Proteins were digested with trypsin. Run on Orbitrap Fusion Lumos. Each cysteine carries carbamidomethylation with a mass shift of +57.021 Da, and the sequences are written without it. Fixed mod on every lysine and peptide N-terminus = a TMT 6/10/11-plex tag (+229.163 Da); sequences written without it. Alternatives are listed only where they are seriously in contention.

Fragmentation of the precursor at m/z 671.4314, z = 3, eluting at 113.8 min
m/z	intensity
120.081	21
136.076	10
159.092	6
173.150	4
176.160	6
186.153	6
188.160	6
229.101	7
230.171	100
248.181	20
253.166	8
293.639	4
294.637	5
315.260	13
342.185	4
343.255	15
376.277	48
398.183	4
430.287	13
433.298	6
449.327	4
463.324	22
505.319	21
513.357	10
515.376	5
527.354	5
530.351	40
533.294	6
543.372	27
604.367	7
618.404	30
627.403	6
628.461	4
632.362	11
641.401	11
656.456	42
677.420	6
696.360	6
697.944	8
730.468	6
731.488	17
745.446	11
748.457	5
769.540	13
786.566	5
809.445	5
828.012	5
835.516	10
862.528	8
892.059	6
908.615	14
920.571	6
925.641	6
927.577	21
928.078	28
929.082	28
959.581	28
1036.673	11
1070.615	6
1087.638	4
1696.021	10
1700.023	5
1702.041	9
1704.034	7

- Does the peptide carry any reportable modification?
  No reportable modification.

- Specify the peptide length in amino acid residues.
  Length: 13 residues.

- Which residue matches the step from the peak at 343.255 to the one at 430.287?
  It works out to 87.032, which fits serine (S) (residue mass 87.032).

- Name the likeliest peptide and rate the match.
  1. LSLILRQPMILEK, probability 99%

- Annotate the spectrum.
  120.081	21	unknown
136.076	10	unknown
159.092	6	unknown
173.150	4	unknown
176.160	6	unknown
186.153	6	unknown
188.160	6	unknown
229.101	7	internal-PM
230.171	100	intact tag
248.181	20	unknown
253.166	8	y2++
293.639	4	unknown
294.637	5	unknown
315.260	13	a1+
342.185	4	internal-PMI
343.255	15	b1+
376.277	48	y1+
398.183	4	unknown
430.287	13	b2+
433.298	6	unknown
449.327	4	unknown
463.324	22	b6++
505.319	21	y2+
513.357	10	unknown
515.376	5	a3+
527.354	5	b7++
530.351	40	unknown
533.294	6	unknown
543.372	27	b3+
604.367	7	unknown
618.404	30	y3+
627.403	6	unknown
628.461	4	a4+
632.362	11	unknown
641.401	11	b9++
656.456	42	b4+
677.420	6	unknown
696.360	6	unknown
697.944	8	b10++
730.468	6	unknown
731.488	17	y4+
745.446	11	unknown
748.457	5	unknown
769.540	13	b5+
786.566	5	unknown
809.445	5	unknown
828.012	5	unknown
835.516	10	y12++
862.528	8	y5+
892.059	6	unknown
908.615	14	b6-NH3+
920.571	6	unknown
925.641	6	b6+
927.577	21	unknown
928.078	28	unknown
929.082	28	unknown
959.581	28	y6+
1036.673	11	b7-NH3+
1070.615	6	y7-NH3+
1087.638	4	y7+
1696.021	10	unknown
1700.023	5	unknown
1702.041	9	unknown
1704.034	7	unknown

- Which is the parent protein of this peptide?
  Elongation factor Tu, mitochondrial (Tufm, Q8BFR5), residues 406 to 418.

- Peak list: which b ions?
  b1, b2, b3, b4, b5, b6, b7, b9 and b10.

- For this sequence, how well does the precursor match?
  Calculation gives m/z 671.4284, hence an error of +4.5 ppm.

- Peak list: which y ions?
  y1, y2, y3, y4, y5, y6, y7 and y12.